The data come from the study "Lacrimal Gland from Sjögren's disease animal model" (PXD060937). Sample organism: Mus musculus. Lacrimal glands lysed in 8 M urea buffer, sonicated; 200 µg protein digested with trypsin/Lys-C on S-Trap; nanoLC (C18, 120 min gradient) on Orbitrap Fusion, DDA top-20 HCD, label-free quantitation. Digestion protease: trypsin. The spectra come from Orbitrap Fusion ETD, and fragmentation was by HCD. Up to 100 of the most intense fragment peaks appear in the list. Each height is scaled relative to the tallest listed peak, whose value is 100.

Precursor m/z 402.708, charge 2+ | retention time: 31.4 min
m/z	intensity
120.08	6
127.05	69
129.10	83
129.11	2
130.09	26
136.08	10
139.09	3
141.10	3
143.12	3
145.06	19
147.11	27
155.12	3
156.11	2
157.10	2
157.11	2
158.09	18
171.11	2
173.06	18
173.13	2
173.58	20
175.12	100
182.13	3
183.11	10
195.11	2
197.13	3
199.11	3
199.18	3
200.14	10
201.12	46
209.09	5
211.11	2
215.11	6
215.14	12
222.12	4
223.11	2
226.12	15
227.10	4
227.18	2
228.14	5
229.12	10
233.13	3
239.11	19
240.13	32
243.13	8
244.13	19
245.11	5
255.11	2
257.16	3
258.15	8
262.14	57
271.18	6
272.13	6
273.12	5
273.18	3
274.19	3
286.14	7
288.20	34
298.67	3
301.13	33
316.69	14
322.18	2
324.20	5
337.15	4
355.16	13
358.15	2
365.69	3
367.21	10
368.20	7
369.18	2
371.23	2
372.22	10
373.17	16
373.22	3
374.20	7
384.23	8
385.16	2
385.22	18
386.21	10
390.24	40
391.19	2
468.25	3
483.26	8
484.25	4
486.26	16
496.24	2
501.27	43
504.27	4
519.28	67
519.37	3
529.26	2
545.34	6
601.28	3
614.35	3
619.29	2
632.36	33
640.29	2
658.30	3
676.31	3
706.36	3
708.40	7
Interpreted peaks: y1+ +K (147.11); y4+ +VSG (390.24); y5+ +E (519.28); y6+ +L (632.36); y6++ (316.69); b2+ +DG (173.06); b3+ +L (286.14); b6+ +EVS (601.28); b7+ +G (658.30); y1-H2O+ (129.10); y1-NH3+ (130.09); y4-H2O+ (372.22); y5-H2O+ (501.27); y6-H2O+ (614.35); b5-H2O+ (496.24); b7-H2O+ (640.29); a2+ (145.06); a3+ (258.15); int. VSG-H2O (226.12); int. VSG (244.13); int. EVSG (373.17)
Match: DGLEVSGK
Certainty: tentative, 45%
Could also be: DGELVSGK (speculative, 5%)
The peaks leave doubt about the order of one residue pair.
Neutral mass: 803.401 Da